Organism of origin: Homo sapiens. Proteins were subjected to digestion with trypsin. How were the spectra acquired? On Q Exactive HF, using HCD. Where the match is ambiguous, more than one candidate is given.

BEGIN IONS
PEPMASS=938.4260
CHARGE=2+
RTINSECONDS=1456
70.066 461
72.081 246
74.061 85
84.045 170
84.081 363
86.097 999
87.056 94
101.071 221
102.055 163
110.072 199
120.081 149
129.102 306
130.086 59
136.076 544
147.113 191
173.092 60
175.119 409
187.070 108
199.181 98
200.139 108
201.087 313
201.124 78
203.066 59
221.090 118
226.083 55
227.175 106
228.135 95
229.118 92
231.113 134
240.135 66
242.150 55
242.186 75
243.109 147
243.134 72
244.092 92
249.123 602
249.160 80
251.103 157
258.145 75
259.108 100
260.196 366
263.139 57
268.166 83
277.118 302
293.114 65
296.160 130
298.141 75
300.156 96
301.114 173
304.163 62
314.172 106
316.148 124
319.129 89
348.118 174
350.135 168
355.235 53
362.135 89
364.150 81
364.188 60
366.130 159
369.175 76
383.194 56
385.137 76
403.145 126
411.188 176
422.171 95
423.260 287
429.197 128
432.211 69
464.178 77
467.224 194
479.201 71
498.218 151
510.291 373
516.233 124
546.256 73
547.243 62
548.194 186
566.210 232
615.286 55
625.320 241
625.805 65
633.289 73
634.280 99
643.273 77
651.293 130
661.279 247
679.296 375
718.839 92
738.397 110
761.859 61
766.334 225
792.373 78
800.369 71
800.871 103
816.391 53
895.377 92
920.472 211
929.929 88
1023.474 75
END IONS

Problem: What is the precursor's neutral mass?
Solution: 1874.837 Da = 2 × (m/z − 1.00728).

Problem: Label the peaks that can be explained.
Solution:
175.119	y1
304.163	y2
467.224	y3
679.296	y5
766.334	y6
895.377	y7
1023.474	y8
625.805	y10^2+
718.839	y12^2+
800.369	y13^2+
277.118	b2
259.108	b2-H2O
422.171	b3-H2O
547.243	b9-NH3^2+
102.055	a1
249.123	a2
301.114	int GEN
350.135	int YGE
464.178	int YGEN
70.066	imm. P
84.045	imm. E-H2O
84.081	imm. K-NH3
86.097	imm. L/I
87.056	imm. N
120.081	imm. F
136.076	imm. Y
800.871	y13^2+ isotope

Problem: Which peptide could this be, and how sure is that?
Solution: EFYGENIKESPDYER (high)

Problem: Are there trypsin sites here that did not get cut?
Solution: 1 in total, after K8.

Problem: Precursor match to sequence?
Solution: We calculate m/z 938.4234, so the error is +2.8 ppm.